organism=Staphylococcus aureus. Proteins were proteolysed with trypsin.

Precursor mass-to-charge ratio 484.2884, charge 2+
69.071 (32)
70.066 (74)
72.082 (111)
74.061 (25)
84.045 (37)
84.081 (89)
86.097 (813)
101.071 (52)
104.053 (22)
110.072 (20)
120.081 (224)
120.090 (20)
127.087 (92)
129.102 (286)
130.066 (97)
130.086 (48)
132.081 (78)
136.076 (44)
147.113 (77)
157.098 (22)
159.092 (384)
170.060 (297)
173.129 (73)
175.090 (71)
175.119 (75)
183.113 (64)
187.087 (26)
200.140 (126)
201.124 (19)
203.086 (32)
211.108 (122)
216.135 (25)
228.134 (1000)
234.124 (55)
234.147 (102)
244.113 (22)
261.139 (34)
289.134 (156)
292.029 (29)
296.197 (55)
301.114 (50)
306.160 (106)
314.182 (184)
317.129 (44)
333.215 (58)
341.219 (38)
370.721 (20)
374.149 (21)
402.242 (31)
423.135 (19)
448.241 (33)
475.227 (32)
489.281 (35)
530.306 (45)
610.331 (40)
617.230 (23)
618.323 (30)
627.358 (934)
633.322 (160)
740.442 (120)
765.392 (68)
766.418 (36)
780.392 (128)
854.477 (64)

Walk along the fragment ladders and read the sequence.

The neutral mass is 966.562 Da for the 2+ precursor at m/z 484.2884.

y fragments, read from the C-terminus, starting with one water and one proton (19.018):
y1 175.119: +156.101 = R
y3 402.242: +227.123 = maybe A + R, or L/I + N, or Q + V; order not shown
y4 530.306: +128.064 = Q
y5 627.358: +97.052 = P
y6 740.442: +113.084 = L/I
y7 854.477: +114.035 = N
Subtract the last y ion from the whole peptide (MH+): 113.09 = L/I

Starting from a proton (1.007), the b series reads from the N-terminus:
b2 228.134: +227.127 = maybe A + R, or L/I + N, or Q + V; order not shown
b3 341.219: +113.085 = L/I

That gives LNLPQ[227.123]R; these steps do not settle the rest. Mass does not tell L from I, so L stands for either.

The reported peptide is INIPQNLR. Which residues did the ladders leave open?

NL weighs 227.127, for the gap of 227.123.
The peptide's calculated mass is 966.561 Da.

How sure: 99%
Ions assigned: b(2) at 228.134, y(5) at 627.358, immonium L/I at 86.097, y(5) 2+ at 314.182, a(2) at 200.140, b(2)-NH3 at 211.108, y(6) at 740.442, y(1) at 175.119, immonium P at 70.066, y(7) at 854.477, immonium Q at 101.071, y(4) at 530.306, y(5)-NH3 at 610.331, b(3) at 341.219, immonium Q-NH3 at 84.045, y(3) at 402.242, y(6) 2+ at 370.721
Another precursor seems to contribute: WFGQDVSK (2+, m/z 483.74): y(1) at 147.113, y(2) at 234.147, y(3) at 333.215, y(4) at 448.241, y(6) at 633.322, y(7) at 780.392